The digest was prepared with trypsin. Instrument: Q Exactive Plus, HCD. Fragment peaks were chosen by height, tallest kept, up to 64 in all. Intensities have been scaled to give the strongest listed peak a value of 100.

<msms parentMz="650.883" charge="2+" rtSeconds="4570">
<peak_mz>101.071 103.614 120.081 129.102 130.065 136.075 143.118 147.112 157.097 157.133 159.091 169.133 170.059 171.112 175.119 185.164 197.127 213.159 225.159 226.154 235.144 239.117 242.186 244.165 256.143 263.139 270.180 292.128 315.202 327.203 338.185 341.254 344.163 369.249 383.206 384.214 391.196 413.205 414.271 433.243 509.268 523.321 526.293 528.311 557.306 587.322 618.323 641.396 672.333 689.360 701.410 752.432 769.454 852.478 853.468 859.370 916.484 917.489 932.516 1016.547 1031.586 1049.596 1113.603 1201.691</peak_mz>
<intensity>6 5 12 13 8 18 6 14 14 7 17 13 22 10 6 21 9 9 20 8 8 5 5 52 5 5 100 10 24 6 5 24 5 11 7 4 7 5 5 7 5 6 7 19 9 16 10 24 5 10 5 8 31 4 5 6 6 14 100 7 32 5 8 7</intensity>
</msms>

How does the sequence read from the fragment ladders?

The 2+ precursor ion, m/z 650.883, has neutral mass 1299.751 Da.

y series, C-terminal end first, starting from the mass of water plus a proton (19.018):
y1 147.112: +128.094 = K
y2 244.165: +97.053 = P
y3 315.202: +71.037 = A
y4 414.271: +99.069 = V
y5 528.311: +114.040 = N
y6 641.396: +113.085 = L/I
y7 769.454: +128.058 = Q
y8 932.516: +163.062 = Y
y9 1031.586: +99.070 = V
y11 1201.691: +170.105 = maybe A + V, or G + L/I; order not shown
The gap from the last y ion to the whole peptide (MH+) is 99.07, which corresponds to V

b ladder (N-terminus first), start = proton (1.007):
b? 157.097: +156.090 = maybe R, or G + V; order not shown
b? 270.180: +113.083 = L/I
b? 369.249: +99.069 = V

b 157.097 plus y 1201.691 differs from the neutral mass plus two protons by 57.02 = G

The spectrum matches VGLVYQINVAPK, whose calculated mass is 1299.755 Da. The ladders do not distinguish L from I.

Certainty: 0.99
Identified fragments:
101.071  imm(Q)
129.102  a2
136.075  imm(Y)
143.118  internal-GL-CO
147.112  y1
157.097  b2
171.112  internal-GL
185.164  internal-LV-CO
213.159  internal-LV
226.154  y2-H2O
235.144  internal-VY-CO
242.186  a3
244.165  y2
263.139  internal-VY
270.180  b3
292.128  internal-YQ
315.202  y3
327.203  internal-INV
341.254  a4
369.249  b4
391.196  internal-VYQ
414.271  y4
433.243  internal-GLVY
528.311  y5
641.396  y6
752.432  y7-NH3
769.454  y7
932.516  y8
1031.586  y9
1201.691  y11